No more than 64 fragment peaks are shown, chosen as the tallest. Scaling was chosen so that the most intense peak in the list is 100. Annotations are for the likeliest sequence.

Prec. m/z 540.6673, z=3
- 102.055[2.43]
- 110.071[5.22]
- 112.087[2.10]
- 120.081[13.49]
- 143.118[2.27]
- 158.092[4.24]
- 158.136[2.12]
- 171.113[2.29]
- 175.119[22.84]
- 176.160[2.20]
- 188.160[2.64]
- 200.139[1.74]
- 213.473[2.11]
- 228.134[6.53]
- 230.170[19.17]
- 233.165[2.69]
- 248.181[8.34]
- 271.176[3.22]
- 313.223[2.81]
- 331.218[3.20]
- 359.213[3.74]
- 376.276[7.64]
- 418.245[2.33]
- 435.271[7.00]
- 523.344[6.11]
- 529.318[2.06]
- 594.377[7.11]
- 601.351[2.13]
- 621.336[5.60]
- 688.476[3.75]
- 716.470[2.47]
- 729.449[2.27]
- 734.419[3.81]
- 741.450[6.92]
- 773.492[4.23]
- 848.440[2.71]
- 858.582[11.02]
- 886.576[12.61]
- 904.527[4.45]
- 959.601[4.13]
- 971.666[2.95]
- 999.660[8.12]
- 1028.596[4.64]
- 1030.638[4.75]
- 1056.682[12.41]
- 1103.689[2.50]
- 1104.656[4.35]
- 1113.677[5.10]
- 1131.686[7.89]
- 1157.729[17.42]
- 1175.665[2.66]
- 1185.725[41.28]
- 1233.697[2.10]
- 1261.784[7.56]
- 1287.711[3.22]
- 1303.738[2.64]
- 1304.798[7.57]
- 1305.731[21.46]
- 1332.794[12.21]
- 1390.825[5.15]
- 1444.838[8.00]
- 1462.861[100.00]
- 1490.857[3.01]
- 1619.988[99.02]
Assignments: 175.119 -> y1; 435.271 -> y3; 621.336 -> y5; 734.419 -> y6; 904.527 -> y8; 1261.784 -> y9; 359.213 -> b1; 716.470 -> b2; 773.492 -> b3; 886.576 -> b4; 999.660 -> b5; 1056.682 -> b6; 1185.725 -> b7; 1332.794 -> b8; 158.092 -> y1-NH3; 271.176 -> y2-NH3; 418.245 -> y3-NH3; 331.218 -> a1; 688.476 -> a2; 858.582 -> a4; 971.666 -> a5; 1157.729 -> a7; 1304.798 -> a8; 1619.988 -> p; 102.055 -> Imm-E; 112.087 -> Imm-R-NH3; 120.081 -> Imm-F; 230.170 -> cleaved tag
Peptide: (+229.16)-EK(+229.16)GLLGEFLR (99%)
Molecular formula: C69[13C]8H128N16[15N]2O19 | Calculated mass: 1618.9812 Da | Precursor mass error: -0.7 ppm | Bond coverage: 9 of 9 | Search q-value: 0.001 | Protein match: Gastricsin (PGC, P20142) | Position in protein: 35-44 | Species: Homo sapiens | Neutral mass: 1618.980 Da

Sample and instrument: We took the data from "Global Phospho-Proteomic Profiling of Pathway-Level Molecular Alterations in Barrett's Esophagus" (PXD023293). The sample was prepared from Homo sapiens. Pilot study mapping proteome and phosphoproteome changes in Barrett's esophagus lesions versus paired adjacent normal squamous tissue and biopsies from non-Barrett's patients. Two cohorts of ten biopsies each (discovery, deeply fractionated; validation, shallow) were TMT-multiplexed, with phosphopeptide enrichment. Sample conditions: material: esophageal biopsy; multiplexed: Barrett's esophagus, paired adjacent normal and non-Barrett's control biopsies. The digesting enzyme was trypsin. Recorded on Q Exactive HF-X. The peak lists were processed by MaxQuant, which moves fragments of known charge to their 1+ m/z.